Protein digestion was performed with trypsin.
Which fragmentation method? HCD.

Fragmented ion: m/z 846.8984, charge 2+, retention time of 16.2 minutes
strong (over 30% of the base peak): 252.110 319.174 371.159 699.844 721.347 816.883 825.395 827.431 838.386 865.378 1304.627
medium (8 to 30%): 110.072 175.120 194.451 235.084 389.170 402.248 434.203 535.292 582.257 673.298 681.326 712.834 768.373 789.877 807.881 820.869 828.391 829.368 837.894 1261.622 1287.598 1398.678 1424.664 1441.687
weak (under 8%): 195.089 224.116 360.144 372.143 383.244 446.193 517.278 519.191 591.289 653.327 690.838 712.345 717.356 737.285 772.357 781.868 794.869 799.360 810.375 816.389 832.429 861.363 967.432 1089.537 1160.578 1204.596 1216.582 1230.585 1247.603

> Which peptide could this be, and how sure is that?
NHHGSAQEQ(deam)LRDGSR (0.98)

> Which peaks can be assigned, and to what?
{"175.120": "y1", "319.174": "y3", "434.203": "y4", "832.429": "y7", "1089.537": "y9", "1160.578": "y10", "1247.603": "y11", "1304.627": "y12", "1441.687": "y13", "721.347": "y13++", "789.877": "y14++", "252.110": "b2", "389.170": "b3", "446.193": "b4", "861.363": "b8", "1230.585": "y11-NH3", "1287.598": "y12-NH3", "1424.664": "y13-NH3", "712.345": "y13-H2O++", "712.834": "y13-NH3++", "235.084": "b2-NH3", "371.159": "b3-H2O", "372.143": "b3-NH3", "224.116": "a2", "837.894": "p-H2O++", "838.386": "p-NH3++", "195.089": "internal-HG", "110.072": "immonium H"}

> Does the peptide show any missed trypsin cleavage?
The peptide has 1, after R11.

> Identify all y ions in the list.
y1, y3, y4, y7, y9, y10, y11, y12, y13 and y14.